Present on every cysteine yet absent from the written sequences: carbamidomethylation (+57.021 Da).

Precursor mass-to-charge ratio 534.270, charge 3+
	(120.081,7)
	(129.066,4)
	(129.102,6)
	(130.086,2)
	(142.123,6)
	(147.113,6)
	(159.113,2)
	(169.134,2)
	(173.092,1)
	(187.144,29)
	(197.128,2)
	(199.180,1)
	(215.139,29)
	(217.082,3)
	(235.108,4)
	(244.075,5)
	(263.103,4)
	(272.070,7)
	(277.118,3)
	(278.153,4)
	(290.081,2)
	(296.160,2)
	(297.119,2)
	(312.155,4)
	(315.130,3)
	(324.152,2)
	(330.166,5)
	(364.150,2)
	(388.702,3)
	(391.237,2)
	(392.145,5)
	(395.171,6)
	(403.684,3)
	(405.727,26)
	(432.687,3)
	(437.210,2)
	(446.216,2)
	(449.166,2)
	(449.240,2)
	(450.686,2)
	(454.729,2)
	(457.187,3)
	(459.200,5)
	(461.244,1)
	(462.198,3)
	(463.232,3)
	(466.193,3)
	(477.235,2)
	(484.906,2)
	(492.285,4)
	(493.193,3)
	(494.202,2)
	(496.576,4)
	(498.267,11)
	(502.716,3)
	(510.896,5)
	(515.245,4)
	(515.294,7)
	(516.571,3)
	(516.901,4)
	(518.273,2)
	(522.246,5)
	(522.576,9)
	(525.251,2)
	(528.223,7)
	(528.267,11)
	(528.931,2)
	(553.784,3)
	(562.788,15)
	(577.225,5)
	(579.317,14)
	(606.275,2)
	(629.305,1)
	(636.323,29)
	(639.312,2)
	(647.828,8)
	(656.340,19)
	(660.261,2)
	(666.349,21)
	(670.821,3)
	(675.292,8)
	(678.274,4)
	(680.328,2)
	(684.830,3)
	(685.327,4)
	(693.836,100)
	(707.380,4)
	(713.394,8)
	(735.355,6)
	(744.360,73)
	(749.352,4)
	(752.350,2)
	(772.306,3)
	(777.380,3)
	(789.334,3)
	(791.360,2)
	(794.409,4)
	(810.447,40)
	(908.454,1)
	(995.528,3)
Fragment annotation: 120.081 [immonium F]; 129.102 [y1-18]; 130.086 [y1-17]; 147.113 [y1]; 187.144 [a2]; 197.128 [b2-18]; 215.139 [b2]; 217.082 [TD internal]; 235.108 [DF-28 internal]; 263.103 [DF internal]; 277.118 [FE internal]; 296.160 [PPT internal]; 297.119 [EGQ-18 internal]; 312.155 [b3-18]; 315.130 [EGQ internal]; 330.166 [b3]; 364.150 [TDF internal]; 392.145 [DFE internal]; 405.727 [y7^2+]; 449.166 [DFEG internal]; 449.240 [a4]; 461.244 [y8-17^2+]; 462.198 [FEGQ internal]; 477.235 [b4]; 493.193 [TDFE internal]; 496.576 [y13^3+]; 498.267 [y9^2+]; 515.294 [y4]; 528.267 [p-18^3+]; 553.784 [y10-18^2+]; 562.788 [y10^2+]; 606.275 [b5]; 636.323 [y11^2+]; 684.830 [y12-18^2+]; 685.327 [y12-17^2+]; 693.836 [y12^2+]; 713.394 [y6]; 735.355 [y13-18^2+]; 744.360 [y13^2+]; 791.360 [b7]; 810.447 [y7]; 995.528 [y9]
Peptide matches: {"ITDFEGQPPTPRDK": 0.99}
Chemical formula: C70H109N19O24
Theoretical neutral mass: 1599.7893 Da
Share of listed intensity explained: 66%
Bonds covered: 9 of 13
Neutral mass: 1599.788 Da
Order not shown by the fragments: G6-Q7, P9-T10, P11-D13

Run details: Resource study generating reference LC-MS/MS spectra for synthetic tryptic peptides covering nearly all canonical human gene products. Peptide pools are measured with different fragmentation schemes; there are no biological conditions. The sample: run type: standard. Precursors were fragmented using HCD. These are synthetic peptides, not a digest.